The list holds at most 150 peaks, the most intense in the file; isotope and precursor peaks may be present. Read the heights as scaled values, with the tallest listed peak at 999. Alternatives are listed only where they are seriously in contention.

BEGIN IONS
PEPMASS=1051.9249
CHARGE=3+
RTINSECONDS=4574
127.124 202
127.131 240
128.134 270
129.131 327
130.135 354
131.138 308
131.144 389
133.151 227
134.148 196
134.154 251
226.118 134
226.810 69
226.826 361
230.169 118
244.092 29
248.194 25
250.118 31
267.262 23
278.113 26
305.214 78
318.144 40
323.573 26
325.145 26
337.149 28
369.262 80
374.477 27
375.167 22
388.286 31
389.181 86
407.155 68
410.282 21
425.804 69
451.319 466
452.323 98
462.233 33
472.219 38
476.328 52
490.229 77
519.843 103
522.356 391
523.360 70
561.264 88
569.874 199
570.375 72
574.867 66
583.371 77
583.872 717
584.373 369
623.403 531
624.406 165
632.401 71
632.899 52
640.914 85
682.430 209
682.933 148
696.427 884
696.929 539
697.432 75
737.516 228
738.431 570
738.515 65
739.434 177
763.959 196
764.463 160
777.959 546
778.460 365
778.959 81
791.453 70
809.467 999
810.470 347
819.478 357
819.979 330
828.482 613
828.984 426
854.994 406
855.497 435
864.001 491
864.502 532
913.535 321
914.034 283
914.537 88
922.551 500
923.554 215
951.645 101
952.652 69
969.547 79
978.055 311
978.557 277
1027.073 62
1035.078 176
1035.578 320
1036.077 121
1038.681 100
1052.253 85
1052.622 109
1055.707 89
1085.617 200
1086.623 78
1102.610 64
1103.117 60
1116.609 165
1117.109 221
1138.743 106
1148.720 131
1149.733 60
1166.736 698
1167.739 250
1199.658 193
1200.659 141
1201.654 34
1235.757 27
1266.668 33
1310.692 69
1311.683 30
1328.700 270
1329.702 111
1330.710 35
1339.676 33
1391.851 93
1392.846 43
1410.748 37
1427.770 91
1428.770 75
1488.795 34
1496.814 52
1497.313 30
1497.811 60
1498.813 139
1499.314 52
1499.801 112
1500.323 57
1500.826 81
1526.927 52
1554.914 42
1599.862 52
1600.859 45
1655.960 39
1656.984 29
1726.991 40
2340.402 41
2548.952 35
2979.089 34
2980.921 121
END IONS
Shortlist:
#1 [+304.2071]-K[+304.2071]ITSQPQYTAVENYIADTAK[+304.2071] (confidence 99%)
PTMs: a TMTpro tag on the N-terminus, a TMTpro tag on K1 and a TMTpro tag on K20
Mass error: -0.3 ppm
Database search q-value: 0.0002
Observed mass: 3152.753 Da
Stretches of unproven order: none
Fragment annotation: {"451.319": "y_1+", "522.356": "y_2+", "623.403": "y_3+", "738.431": "y_4+", "809.467": "y_5+", "922.551": "y_6+", "1085.617": "y_7+", "1199.658": "y_8+", "1328.700": "y_9+", "1427.770": "y_10+", "1498.813": "y_11+", "1599.862": "y_12+", "737.516": "b_1+", "369.262": "b_1++", "425.804": "b_2++", "951.645": "b_3+", "476.328": "b_3++", "1038.681": "b_4+", "519.843": "b_4++", "1166.736": "b_5+", "583.872": "b_5++", "632.401": "b_6++", "1391.851": "b_7+", "696.427": "b_7++", "1554.914": "b_8+", "777.959": "b_8++", "1655.960": "b_9+", "828.482": "b_9++", "1726.991": "b_10+", "864.001": "b_10++", "913.535": "b_11++", "978.055": "b_12++", "1035.078": "b_13++", "1116.609": "b_14++", "791.453": "y_5-H2O+", "1310.692": "y_9-H2O+", "1410.748": "y_10-NH3+", "1148.720": "b_5-H2O+", "574.867": "b_5-H2O++", "819.478": "b_9-H2O++", "854.994": "b_10-H2O++", "969.547": "b_12-NH3++", "1138.743": "a_5+", "226.118": "int. QP", "244.092": "int. EN", "250.118": "int. NY-CO", "278.113": "int. NY", "389.181": "int. PQY", "407.155": "int. ENY", "462.233": "int. NYIA", "490.229": "int. PQYT", "561.264": "int. PQYTA", "305.214": "tag ion", "127.124": "reporter ion", "127.131": "reporter ion", "128.134": "reporter ion", "129.131": "reporter ion", "130.135": "reporter ion", "131.138": "reporter ion", "131.144": "reporter ion", "133.151": "reporter ion", "134.148": "reporter ion", "134.154": "reporter ion", "452.323": "y_1+ 13C", "523.360": "y_2+ 13C", "584.373": "b_5++ 13C", "624.406": "y_3+ 13C", "632.899": "b_6++ 13C", "696.929": "b_7++ 13C", "697.432": "b_7++ 13C2", "738.515": "b_1+ 13C", "739.434": "y_4+ 13C", "778.460": "b_8++ 13C", "778.959": "b_8++ 13C2", "810.470": "y_5+ 13C", "819.979": "b_9-H2O++ 13C", "828.984": "b_9++ 13C", "855.497": "b_10-H2O++ 13C", "864.502": "b_10++ 13C", "914.034": "b_11++ 13C", "914.537": "b_11++ 13C2", "923.554": "y_6+ 13C", "952.652": "b_3+ 13C", "978.557": "b_12++ 13C", "1035.578": "b_13++ 13C", "1036.077": "b_13++ 13C2", "1086.623": "y_7+ 13C", "1117.109": "b_14++ 13C", "1149.733": "b_5-H2O+ 13C", "1167.739": "b_5+ 13C", "1200.659": "y_8+ 13C", "1201.654": "y_8+ 13C2", "1329.702": "y_9+ 13C", "1330.710": "y_9+ 13C2", "1392.846": "b_7+ 13C", "1428.770": "y_10+ 13C", "1600.859": "y_12+ 13C"}

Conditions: Sample source (organism): Bdellovibrio bacteriovorus HD100. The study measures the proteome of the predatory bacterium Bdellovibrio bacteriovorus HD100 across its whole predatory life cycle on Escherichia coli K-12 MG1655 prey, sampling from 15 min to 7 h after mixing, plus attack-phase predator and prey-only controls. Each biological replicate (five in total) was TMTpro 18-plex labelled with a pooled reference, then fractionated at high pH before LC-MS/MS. Conditions of this sample: strain: HD100 and K-12 MG1655; material: cell pellet; genotype: wild type; medium: Ca/HEPES buffer. Protease: trypsin. Note that the instrument was Orbitrap Fusion Lumos.